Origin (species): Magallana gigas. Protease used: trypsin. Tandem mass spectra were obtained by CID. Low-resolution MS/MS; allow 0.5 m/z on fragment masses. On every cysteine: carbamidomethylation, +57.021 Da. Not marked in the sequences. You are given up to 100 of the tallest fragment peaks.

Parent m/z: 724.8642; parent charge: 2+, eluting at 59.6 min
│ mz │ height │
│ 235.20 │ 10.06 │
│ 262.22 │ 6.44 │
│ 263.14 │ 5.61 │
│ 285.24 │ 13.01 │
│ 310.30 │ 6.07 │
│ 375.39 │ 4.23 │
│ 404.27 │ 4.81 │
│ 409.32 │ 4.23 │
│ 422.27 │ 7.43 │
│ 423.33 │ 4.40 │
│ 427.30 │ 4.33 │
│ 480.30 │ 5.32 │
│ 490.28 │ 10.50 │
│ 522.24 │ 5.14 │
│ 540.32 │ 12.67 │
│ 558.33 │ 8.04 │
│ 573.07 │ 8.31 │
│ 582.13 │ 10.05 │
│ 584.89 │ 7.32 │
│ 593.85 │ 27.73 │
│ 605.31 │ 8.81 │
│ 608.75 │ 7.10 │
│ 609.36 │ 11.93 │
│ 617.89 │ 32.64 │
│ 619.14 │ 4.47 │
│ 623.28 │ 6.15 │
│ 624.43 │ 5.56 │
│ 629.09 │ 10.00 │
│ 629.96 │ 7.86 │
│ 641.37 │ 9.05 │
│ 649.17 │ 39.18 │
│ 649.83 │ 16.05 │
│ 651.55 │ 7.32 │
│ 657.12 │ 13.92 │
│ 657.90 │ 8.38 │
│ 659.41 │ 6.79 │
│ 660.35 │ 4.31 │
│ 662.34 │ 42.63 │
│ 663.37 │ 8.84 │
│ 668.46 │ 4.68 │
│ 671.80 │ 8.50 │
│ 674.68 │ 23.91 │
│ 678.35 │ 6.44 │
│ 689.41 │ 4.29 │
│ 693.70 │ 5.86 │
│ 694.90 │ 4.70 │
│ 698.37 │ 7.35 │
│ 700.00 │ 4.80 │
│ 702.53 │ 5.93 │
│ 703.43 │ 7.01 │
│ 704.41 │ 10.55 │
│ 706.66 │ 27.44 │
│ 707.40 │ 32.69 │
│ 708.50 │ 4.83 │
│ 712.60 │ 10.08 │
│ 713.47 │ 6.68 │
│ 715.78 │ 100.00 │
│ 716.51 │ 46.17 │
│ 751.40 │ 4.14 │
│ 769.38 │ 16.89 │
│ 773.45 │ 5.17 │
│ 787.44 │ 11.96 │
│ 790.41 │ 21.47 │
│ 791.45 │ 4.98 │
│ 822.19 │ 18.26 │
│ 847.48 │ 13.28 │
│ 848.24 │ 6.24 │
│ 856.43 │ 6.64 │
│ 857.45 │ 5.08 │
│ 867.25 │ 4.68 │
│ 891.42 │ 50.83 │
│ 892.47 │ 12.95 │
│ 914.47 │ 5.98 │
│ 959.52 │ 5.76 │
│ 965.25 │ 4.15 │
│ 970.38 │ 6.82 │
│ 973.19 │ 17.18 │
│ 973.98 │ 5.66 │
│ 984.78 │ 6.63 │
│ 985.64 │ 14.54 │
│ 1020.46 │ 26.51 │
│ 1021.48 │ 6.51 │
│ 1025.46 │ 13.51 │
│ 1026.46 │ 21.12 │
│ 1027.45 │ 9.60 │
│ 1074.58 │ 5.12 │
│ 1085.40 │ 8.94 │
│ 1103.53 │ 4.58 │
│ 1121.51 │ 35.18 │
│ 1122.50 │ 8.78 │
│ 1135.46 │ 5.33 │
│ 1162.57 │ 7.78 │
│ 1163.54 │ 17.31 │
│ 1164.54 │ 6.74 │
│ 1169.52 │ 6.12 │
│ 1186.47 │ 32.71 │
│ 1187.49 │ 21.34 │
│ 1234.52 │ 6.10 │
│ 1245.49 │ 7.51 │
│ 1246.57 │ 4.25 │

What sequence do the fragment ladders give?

Precursor m/z = 724.8642, charge = 2+, neutral mass = 1447.714 Da.

The y ions, taken from the C-terminus, build up from water plus a proton (19.018):
y2 262.22: +243.20 = a gap, perhaps D + K/Q, or E + N, or G + W, or R + S
y4 490.28: +228.06 = a gap, perhaps D + L/I, or E + V, or M + P, or N + N
y5 605.31: +115.03 = D
y6 662.34: +57.03 = G
y7 790.41: +128.07 = K/Q
y8 891.42: +101.01 = T
y9 1020.46: +129.04 = E
y10 1121.51: +101.05 = T
y11 1234.52: +113.01 = L/I
From the last y ion to the whole peptide (MH+): 214.20 = a gap, perhaps D + V, or L/I + T

With a proton (1.007) as the starting point, the b ladder from the N-terminus reads:
b? 558.33: +557.32 = unidentified residues
b? 659.41: +101.08 = T
b? 787.44: +128.03 = K/Q
b? 959.52: +172.08 = a gap, perhaps A + T, or D + G
b? 1074.58: +115.06 = D
Between the last b ion and the whole peptide (MH+ - H2O): 356.13 = unidentified residues

Joining the ladders at b 1074.58 and y 262.22: 112.93 = L/I

That gives [gap 214.20]LTET(K/Q)GDDL[gap 243.20]; these steps do not settle the rest. Read L as L or I.

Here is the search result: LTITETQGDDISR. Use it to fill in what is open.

The gap of 214.20 is LT, calculated 214.132.
The gap of 243.20 is SR, calculated 243.133.
Total: 1447.715 Da calculated, 1447.714 Da from the precursor.

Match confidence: 99%
Peak annotations: 262.22: y2; 490.28: y4; 605.31: y5; 662.34: y6; 790.41: y7; 891.42: y8; 1020.46: y9; 1121.51: y10; 1234.52: y11; 617.89: y11++; 558.33: b5; 659.41: b6; 787.44: b7; 959.52: b9; 1074.58: b10; 1103.53: y10-H2O; 310.30: b3-H2O; 540.32: b5-H2O; 641.37: b6-H2O; 769.38: b7-H2O; 1169.52: b11-H2O; 715.78: precursor-H2O++; 663.37: y6 isotope; 791.45: y7 isotope; 892.47: y8 isotope; 1021.48: y9 isotope; 1122.50: y10 isotope